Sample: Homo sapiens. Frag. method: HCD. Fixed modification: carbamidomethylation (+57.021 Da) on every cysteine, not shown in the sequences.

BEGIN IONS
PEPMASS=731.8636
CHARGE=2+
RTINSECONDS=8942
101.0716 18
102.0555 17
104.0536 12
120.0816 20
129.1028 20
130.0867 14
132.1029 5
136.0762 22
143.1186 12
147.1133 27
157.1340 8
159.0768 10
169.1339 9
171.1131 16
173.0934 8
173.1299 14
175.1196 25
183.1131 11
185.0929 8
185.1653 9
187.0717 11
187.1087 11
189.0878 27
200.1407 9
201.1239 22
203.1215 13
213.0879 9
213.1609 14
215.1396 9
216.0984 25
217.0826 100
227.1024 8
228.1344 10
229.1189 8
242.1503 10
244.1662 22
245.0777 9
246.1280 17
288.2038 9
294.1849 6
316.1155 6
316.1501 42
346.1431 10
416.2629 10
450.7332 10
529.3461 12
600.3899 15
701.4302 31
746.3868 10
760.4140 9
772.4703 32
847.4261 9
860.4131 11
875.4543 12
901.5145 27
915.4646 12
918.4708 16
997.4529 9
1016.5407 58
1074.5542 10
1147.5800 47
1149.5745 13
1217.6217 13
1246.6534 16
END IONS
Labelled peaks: y(1) +R 175.1196, y(2) +L 288.2038, y(3) +Q 416.2629, y(4) +L 529.3461, y(5) +A 600.3899, y(6) +T 701.4302, y(7) +A 772.4703, y(8) +E 901.5145, y(9) +D 1016.5407, y(10) +M 1147.5800, y(11) +V 1246.6534, b(2) +SQ[Deamidated] 217.0826, b(3) +V 316.1501, a(2) 189.0878, int. AT 173.0934, int. Q[Deamidated]V-CO 201.1239, int. Q[Deamidated]V 229.1189, int. LQ 242.1503, int. DE 245.0777, int. DEA 316.1155, int. VMD 346.1431, Q immonium 101.0716, E immonium 102.0555, M immonium 104.0536
Rank 1: SQ[Deamidated]VMDEATALQLR
Confidence: secure, 99%
PTMs: deamidation on Q2
Formula: C60H103N17O23S
Theoretical neutral mass: 1461.7133 Da
Mass error: -0.5 ppm
Intensity explained: 53%
From protein: Plectin (PLEC, Q15149)
Residues: 4037-4049
Protein's organism: Homo sapiens
Neutral mass: 1461.713 Da
Order not fixed by the main ion series: S1-Q2